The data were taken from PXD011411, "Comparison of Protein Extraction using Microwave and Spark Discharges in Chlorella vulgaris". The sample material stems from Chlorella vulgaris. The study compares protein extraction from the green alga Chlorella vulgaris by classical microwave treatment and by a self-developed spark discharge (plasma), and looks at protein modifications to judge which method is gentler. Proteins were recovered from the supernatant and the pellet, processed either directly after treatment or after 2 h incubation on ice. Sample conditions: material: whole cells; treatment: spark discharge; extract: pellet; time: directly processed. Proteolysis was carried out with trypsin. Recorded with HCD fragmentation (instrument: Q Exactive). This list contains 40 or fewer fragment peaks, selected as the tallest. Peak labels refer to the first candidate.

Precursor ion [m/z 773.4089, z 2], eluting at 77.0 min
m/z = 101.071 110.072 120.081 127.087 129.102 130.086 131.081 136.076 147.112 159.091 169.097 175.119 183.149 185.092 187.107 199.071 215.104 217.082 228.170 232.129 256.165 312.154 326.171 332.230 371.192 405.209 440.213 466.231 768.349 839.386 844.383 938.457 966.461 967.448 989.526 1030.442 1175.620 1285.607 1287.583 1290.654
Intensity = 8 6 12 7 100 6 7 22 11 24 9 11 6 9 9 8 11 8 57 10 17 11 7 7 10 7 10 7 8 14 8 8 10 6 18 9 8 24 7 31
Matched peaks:
147.112,y1
332.230,y3
989.526,y9
1175.620,y11
1290.654,y12
256.165,b2
371.192,b3
130.086,y1-NH3
440.213,b4-H2O
129.102,a1
228.170,a2
169.097,internal SV-H2O
187.107,internal SV
215.104,internal VD
Candidate sequences:
* [+57.0215]-VVDSVSLNDLDGKK - 35%
Measured neutral mass: 1544.803 Da